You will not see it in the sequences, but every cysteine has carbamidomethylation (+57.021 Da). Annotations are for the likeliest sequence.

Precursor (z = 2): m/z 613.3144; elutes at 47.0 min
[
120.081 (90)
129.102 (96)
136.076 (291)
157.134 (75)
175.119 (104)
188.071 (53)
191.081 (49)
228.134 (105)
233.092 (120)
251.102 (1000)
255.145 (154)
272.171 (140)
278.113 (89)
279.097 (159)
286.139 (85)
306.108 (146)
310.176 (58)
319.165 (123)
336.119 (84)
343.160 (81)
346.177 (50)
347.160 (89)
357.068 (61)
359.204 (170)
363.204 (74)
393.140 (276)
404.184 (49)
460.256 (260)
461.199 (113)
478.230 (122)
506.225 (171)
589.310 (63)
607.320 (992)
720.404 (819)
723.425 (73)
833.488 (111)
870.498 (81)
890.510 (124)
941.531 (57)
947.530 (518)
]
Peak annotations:
175.12 → y1+
272.17 → y2+
359.20 → y3+
460.26 → y4+
607.32 → y5+
720.40 → y6+
833.49 → y7+
890.51 → y8+
947.53 → y9+
279.10 → b2+
336.12 → b3+
393.14 → b4+
506.23 → b5+
255.15 → y2-NH3+
589.31 → y5-H2O+
251.10 → a2+
478.23 → a5+
228.13 → int GGL
278.11 → int YGG
286.14 → int TSP
120.08 → imm(F)
136.08 → imm(Y)
Peptide call: DYGGLIFTSPR
Assignment confidence: almost certain, 99%
PTMs: none; Matched intensity: 80%; Taxon: Homo sapiens; Neutral mass: 1224.614 Da

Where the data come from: The sample was sourced from Homo sapiens. The method of fragmentation was HCD.